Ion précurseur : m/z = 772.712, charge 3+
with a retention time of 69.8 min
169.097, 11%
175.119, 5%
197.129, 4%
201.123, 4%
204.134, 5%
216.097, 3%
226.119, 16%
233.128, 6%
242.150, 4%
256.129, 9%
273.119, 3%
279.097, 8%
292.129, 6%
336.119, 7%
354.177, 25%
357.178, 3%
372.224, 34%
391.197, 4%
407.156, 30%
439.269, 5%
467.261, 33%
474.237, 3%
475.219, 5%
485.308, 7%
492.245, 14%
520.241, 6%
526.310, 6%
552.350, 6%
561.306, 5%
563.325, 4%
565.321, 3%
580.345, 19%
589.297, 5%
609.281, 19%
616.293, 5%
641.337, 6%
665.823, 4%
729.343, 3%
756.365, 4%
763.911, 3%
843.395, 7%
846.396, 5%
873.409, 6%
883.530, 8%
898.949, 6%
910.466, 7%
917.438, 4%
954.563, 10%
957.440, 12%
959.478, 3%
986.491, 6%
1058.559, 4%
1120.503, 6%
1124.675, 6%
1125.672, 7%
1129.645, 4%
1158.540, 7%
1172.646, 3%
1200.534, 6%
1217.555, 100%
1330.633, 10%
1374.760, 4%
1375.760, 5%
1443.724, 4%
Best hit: AGYDIPQQLIPYNSDDTHLR [high]
Chemical formula: C102H154N28O34 | Calculated monoisotopic mass: 2315.1182 Da | Explained intensity: 64% | Bonds covered: 13 of 19 | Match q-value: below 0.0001 | Source protein: L-asparagine ABC transporter membrane protein / L-glutamine ABC transporter membrane protein / L-glutamate ABC transporter membrane protein / L-aspartate ABC transporter membrane protein (Pden_0794, A1B062) | Organism: Paracoccus denitrificans | Measured neutral mass: 2315.114 Da
Fragment assignments:
175.12: y1
226.12: internal PQ
242.15: internal QL
279.10: internal YD
292.13: b3
336.12: internal GYD
354.18: internal PQQ
407.16: b4
467.26: internal IPQQ
492.25: a5
520.24: b5
526.31: y4
580.35: internal PQQLI
609.28: y10++
641.34: y5
665.82: y11++
756.37: y6
843.40: y7
873.41: b8
898.95: y15++
957.44: y8
986.49: b9
1120.50: y9
1200.53: y10-NH3
1217.56: y10
1330.63: y11
1443.72: y12

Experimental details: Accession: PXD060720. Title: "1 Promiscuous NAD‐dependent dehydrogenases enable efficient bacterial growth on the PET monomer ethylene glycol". The sample was prepared from Paracoccus denitrificans SD1. Cell pellets lysed in detergent with heat and sonication, reduced (TCEP), alkylated (iodoacetamide), SP3 cleanup and tryptic digest, C18 desalting; nanoLC C18 reversed-phase, Orbitrap, data-independent acquisition. Sample conditions: material: cells. Proteolysis: trypsin. Which instrument and fragmentation? Orbitrap Exploris 480 and HCD.